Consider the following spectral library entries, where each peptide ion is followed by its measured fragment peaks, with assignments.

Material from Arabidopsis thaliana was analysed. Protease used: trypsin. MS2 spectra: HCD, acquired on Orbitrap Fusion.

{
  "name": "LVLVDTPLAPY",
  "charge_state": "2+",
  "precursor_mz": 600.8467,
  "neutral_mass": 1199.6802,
  "mz_array": [86.10,92.46,94.79,102.06,105.35,181.62,185.16,187.11,187.15,213.16,227.10,279.13,282.18,326.17,326.24,350.17,429.24,441.55,461.47,465.17,542.32,611.34,630.38,641.39],
  "intensity_array": [13,2,3,4,4,21,14,19,5,18,8,100,10,6,8,8,8,6,6,6,6,9,10,6],
  "ann": ["immonium L/I","","","","","","a2","","","b2","","y2","PLA internal","","b3","y3","LVDT internal","","","","","","","b6"]
}
Confidence: 0.99

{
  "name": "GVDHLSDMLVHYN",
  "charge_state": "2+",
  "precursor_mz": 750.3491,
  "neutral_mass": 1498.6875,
  "mz_array": [95.89,98.58,99.74,106.34,110.07,129.10,133.06,136.08,137.47,144.81,157.10,178.29,181.62,181.64,199.18,201.12,217.08,225.10,227.18,237.13,251.15,253.09,273.13,279.10,296.12,301.13,318.48,342.20,366.18,381.19,408.83,408.88,409.18,413.16,416.16,433.18,447.19,494.27,522.27,532.25,589.30,603.29,609.30,615.30,672.81,683.31,724.32,741.84,796.39,797.40,855.37,941.47,955.46,968.45,969.46,978.44,979.44,1040.54,1046.51,1067.52,1068.52,1092.52,1274.63],
  "intensity_array": [2,2,2,3,100,15,4,14,3,3,4,4,12,8,7,5,5,8,4,7,9,13,11,5,16,20,4,8,4,25,4,4,24,4,4,48,4,17,22,9,4,22,5,5,9,6,11,5,6,9,16,7,5,25,40,10,15,8,7,27,60,8,6],
  "ann": ["","","","","immonium H","a2","y1","immonium Y","","","b2","","","","","LS internal","","DH-CO internal","","VH internal","HL internal","DH internal","HY-CO internal","y2-NH3","y2","HY internal","","","DHL internal","a4","","","b4","","y3-NH3","y3","LSDM internal","a5","b5","y4","","","b6","","","","b7","p-NH3++","","","b8","","","b9","","y8","","","","b10","","",""]
}
Confidence: 0.99

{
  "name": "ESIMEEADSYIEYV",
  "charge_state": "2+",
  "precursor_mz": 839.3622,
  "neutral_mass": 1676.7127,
  "mz_array": [102.05,104.05,118.09,119.05,120.08,136.06,136.08,136.09,181.62,199.07,201.12,217.08,235.14,243.13,247.11,249.16,251.10,259.09,261.09,265.12,275.10,281.15,281.18,293.11,294.11,312.16,330.13,330.17,346.17,348.12,362.13,367.20,368.20,390.13,391.14,392.18,406.20,443.19,445.15,461.21,493.23,531.20,545.24,548.20,558.19,562.25,572.24,576.20,590.25,643.28,701.28,720.30,773.32,790.31,905.34,906.36,974.38,975.38,992.39,1120.42,1137.45,1138.45,1156.45,1665.55],
  "intensity_array": [3,2,8,5,6,2,100,3,6,5,2,4,3,7,9,4,2,5,6,10,5,31,3,4,2,8,3,6,2,3,2,4,2,7,2,2,3,4,2,3,2,2,3,2,2,3,6,5,3,2,4,3,2,2,2,4,7,9,4,3,3,4,4,2],
  "ann": ["a1","immonium M","y1","","","","immonium Y","","","b2-H2O","SI internal","b2","","IE internal","","","SY internal","EE internal","ME internal","EY-CO internal","EY-H2O internal","y2","","EY internal","","b3-H2O","EEA internal","b3","","","","","","MEE internal","","y3-H2O","YIE internal","b4-H2O","EEAD internal","b4","SYIE internal","","","","","a5","b5-H2O","","b5","","b6-H2O","","","","","","b9-H2O","b9-H2O iso1","b9","","b10-H2O","b10-H2O iso1","",""]
}
Confidence: 0.99

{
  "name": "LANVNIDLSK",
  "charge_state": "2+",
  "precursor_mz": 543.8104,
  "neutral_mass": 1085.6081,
  "mz_array": [84.04,84.08,86.10,87.06,88.04,102.06,110.07,120.08,129.10,130.07,147.11,156.08,157.14,175.09,181.62,185.13,186.13,200.14,214.12,217.10,228.14,234.13,235.11,245.10,249.13,262.12,269.17,277.12,297.16,299.18,315.17,328.17,332.13,343.17,347.23,357.11,374.14,382.25,391.17,410.24,426.21,428.26,444.21,456.25,462.26,481.32,491.76,526.76,539.29,541.34,557.30,575.35,583.25,639.39,689.39,696.41,788.47,798.44,807.45,825.46,885.48,902.51,973.55,982.51],
  "intensity_array": [5,4,55,13,17,8,11,47,4,11,8,45,30,11,8,21,15,8,7,19,7,100,4,17,8,22,36,5,6,14,9,4,7,6,8,6,5,23,16,7,11,6,5,6,12,6,4,4,10,5,6,9,5,6,27,35,14,5,13,26,7,35,17,9],
  "ann": ["","immonium K-NH3","immonium L/I","immonium N","immonium D","","","","y1-H2O","","y1","","a2","","","b2","","","","","","","","","","","","","","b3","","NVN internal","","NID internal","y3","","","","","","","","","NIDL internal","y4","","","","","","","y5","","","y6","","y7","","","","y8-NH3","y8","y9",""]
}
Confidence: 0.99